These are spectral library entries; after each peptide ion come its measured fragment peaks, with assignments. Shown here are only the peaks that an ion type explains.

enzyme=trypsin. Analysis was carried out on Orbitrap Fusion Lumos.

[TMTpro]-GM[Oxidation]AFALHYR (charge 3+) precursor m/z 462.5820
110.071|315 imm H
120.081|968 imm F
175.119|288 y1
238.124|360 y3++
251.150|141 int(LH)
294.666|117 y4++
301.129|129 int(HY)
305.215|149 tag ion
322.187|158 int(ALH)
338.182|443 y2
362.235|782 b1
445.272|337 b2-CH4SO
458.215|267 y3-NH3
475.241|701 y3
509.271|623 b2
516.310|447 b3-CH4SO
552.315|228 a3
580.307|836 b3
588.325|581 y4
642.339|61 y5-NH3
659.361|1000 y5
663.380|267 b4-CH4SO
727.377|150 b4
734.415|130 b5-CH4SO
798.415|89 b5
806.432|147 y6
Probability correct: 99%

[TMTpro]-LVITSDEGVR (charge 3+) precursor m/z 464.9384
158.092|28 y1-NH3
175.119|95 y1
203.066|23 int(SD)
245.076|24 int(DE)
257.162|20 y2-NH3
274.187|18 y2
305.214|73 tag ion
314.183|35 y3-NH3
331.208|212 y3
390.304|115 a1
418.298|847 b1
442.239|53 y4-H2O
460.250|407 y4
489.372|73 a2
517.366|1000 b2
557.266|13 y5-H2O
558.253|14 y5-NH3
575.277|212 y5
602.458|31 a3
630.451|249 b3
644.298|27 y6-H2O
645.283|15 y6-NH3
662.310|389 y6
713.486|24 b4-H2O
731.501|16 b4
745.339|59 y7-H2O
763.357|465 y7
858.434|19 y8-H2O
876.439|57 y8
Probability correct: 99%

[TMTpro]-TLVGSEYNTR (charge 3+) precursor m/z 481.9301
175.119|319 y1
217.082|43 int(SE)
259.140|50 y2-NH3
276.166|50 y2
305.214|83 tag ion
373.183|102 y3-NH3
378.270|49 a1
390.209|209 y3
406.262|723 b1
491.352|174 a2
501.335|104 b2-H2O
519.347|1000 b2
553.271|408 y4
590.419|52 a3
618.416|140 b3
664.304|61 y5-H2O
675.436|118 b4
682.314|133 y5
762.464|54 b5
769.348|104 y6
808.361|142 y7-H2O
826.368|466 y7
Probability correct: 99%

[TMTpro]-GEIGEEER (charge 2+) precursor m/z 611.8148
175.119|627 y1
287.135|148 y2-NH3
304.161|1000 y2
362.236|79 b1
429.196|65 int(EIGE)
433.203|381 y3
463.283|85 a2
491.279|481 b2
576.368|66 a3
602.805|101 precursor-H2O++
604.361|294 b3
619.268|98 y5
661.380|153 b4
715.322|59 y6-NH3
732.351|617 y6
762.427|98 a5
790.426|457 b5
861.390|89 y7
891.477|55 a6
919.468|556 b6
Probability correct: 99%

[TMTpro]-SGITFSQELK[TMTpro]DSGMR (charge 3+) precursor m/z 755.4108
120.081|72 imm F
175.118|187 y1
305.213|119 tag ion
363.182|63 y3
392.246|119 b1
449.268|101 b2
450.212|1000 y4
534.355|79 a3
555.813|59 y7++
562.351|180 b3
565.238|127 y5
663.399|183 b4
749.408|69 precursor-H2O+++
749.739|125 precursor-NH3+++
810.468|92 b5
851.932|64 y12++
852.440|86 y12++ isotope
897.492|58 b6
908.009|162 b11++
908.510|232 b11++ isotope
936.993|61 y14++
937.492|101 y14++ isotope
980.513|79 y6-NH3
1110.622|76 y7
1154.601|70 b8
1239.659|54 y8
1454.756|111 y10
1601.805|60 y11
1702.871|117 y12
Probability correct: 99%

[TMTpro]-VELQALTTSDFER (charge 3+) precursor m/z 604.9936
175.118|155 y1
226.119|26 y3++
242.149|64 int(LQ)
277.117|21 int(FE)
286.176|37 int(ALT)
304.159|27 y2
305.214|58 tag ion
376.287|42 a1
404.281|269 b1
451.228|231 y3
505.328|34 a2
533.323|1000 b2
566.256|45 y4
618.413|58 a3
646.407|441 b3
653.286|178 y5
737.306|31 y6-NH3
746.467|32 a4
754.333|326 y6
774.465|301 b4
828.472|120 b5-NH3
845.505|257 b5
855.380|542 y7
950.449|35 y8-H2O
958.590|29 b6
968.464|177 y8
1021.489|37 y9-H2O
1039.500|172 y9
1150.537|34 y10-NH3
Probability correct: 99%